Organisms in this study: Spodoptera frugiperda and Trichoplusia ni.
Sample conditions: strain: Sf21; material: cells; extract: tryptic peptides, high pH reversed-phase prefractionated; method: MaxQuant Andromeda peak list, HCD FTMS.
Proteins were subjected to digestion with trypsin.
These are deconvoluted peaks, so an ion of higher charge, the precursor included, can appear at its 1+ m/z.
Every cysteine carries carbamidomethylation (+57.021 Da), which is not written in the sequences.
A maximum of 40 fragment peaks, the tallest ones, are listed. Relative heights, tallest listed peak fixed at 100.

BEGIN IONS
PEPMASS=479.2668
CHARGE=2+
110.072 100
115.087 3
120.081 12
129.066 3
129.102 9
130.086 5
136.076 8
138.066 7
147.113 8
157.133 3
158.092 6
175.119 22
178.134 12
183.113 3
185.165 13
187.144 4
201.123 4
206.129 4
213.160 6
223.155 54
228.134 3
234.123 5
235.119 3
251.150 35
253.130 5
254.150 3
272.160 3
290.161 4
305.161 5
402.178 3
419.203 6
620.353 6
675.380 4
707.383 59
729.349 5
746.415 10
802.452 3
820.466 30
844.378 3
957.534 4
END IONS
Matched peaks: 175.12: y1, 620.35: y5, 707.38: y6, 820.47: y7, 251.15: b2, 158.09: y1-NH3, 305.16: y2-NH3, 419.20: y3-NH3, 802.45: y7-H2O, 223.16: a2, 183.11: int(LS-H2O), 201.12: int(LS), 228.13: int(IN), 254.15: int(LSA-H2O), 272.16: int(LSA), 110.07: imm. H, 120.08: imm. F
Proposed peptide: HLSAINFR - 99%
Explained intensity: 73%
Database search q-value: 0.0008
Precursor neutral mass: 956.519 Da